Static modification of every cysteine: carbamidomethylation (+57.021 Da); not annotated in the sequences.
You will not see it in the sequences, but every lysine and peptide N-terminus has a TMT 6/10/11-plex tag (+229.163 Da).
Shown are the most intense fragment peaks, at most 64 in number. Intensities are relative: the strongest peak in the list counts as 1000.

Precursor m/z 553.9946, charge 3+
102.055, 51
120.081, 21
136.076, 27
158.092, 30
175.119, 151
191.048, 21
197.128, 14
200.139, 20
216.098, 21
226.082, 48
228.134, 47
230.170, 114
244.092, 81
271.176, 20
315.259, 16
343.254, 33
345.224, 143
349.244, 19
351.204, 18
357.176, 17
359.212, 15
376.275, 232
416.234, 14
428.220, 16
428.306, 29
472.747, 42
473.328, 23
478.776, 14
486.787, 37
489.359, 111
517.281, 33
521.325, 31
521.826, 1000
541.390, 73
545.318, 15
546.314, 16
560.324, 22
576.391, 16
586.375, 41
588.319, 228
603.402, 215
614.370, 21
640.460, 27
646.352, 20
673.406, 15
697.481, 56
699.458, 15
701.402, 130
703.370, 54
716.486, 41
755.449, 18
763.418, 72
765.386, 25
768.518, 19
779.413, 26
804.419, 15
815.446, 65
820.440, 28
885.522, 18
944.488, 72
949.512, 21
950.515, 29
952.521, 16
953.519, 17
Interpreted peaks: 376.28 -> y1, 489.36 -> y2, 603.40 -> y3, 716.49 -> y4, 416.23 -> b2, 517.28 -> b3, 588.32 -> b4, 701.40 -> b5, 815.45 -> b6, 944.49 -> b7, 586.38 -> y3-NH3, 699.46 -> y4-NH3, 560.32 -> a4, 673.41 -> a5, 357.18 -> INE internal, 102.06 -> imm E, 230.17 -> intact tag
First choice: GETAINELNLK
Confidence: 0.99
Mods: only the fixed ones
Molecular formula: C67[13C]8H128N16[15N]2O23
Mass error: +0.7 ppm
Backbone bonds with an ion: 9 of 10
Observed mass: 1658.962 Da

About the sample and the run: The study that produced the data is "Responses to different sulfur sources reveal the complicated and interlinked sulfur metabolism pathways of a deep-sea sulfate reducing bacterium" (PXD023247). Material from Oceanidesulfovibrio marinus was analysed. Sample details: run type: fraction series; strain: CS1; material: cells. For digestion, trypsin was used. How were the spectra acquired? On Q Exactive Plus, using HCD.